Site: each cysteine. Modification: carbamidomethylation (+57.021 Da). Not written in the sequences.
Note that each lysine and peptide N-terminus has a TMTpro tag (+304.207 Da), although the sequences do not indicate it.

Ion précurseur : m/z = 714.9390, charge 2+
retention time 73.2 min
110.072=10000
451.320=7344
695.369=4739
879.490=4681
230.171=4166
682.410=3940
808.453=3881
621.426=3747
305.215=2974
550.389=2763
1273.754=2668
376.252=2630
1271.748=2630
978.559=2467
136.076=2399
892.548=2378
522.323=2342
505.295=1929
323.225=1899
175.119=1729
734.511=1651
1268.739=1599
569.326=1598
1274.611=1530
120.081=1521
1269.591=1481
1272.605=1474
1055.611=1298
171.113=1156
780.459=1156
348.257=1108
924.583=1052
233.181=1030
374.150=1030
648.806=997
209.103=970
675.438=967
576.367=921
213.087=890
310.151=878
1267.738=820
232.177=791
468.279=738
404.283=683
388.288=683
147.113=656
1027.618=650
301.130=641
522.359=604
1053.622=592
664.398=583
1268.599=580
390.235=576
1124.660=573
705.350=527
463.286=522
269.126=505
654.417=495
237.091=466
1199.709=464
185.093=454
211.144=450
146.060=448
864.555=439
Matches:
1. AEW(kyn)LAVK	good
Modified residues: oxidation to kynurenine on W3
Matched intensity: 39%
Cleavages seen: 6 of 6
Order taken from the database: none
Identified fragments: {"451.320": "y1", "695.369": "b3", "879.490": "b5", "808.453": "b4", "621.426": "y3", "305.215": "intact tag", "550.389": "y2", "376.252": "b1", "978.559": "b6", "505.295": "b2", "734.511": "y4", "780.459": "a4", "348.257": "a1", "924.583": "y5", "1053.622": "y6"}

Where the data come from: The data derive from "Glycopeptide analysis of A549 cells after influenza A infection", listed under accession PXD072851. Proteins were proteolysed with trypsin. The method of fragmentation was HCD.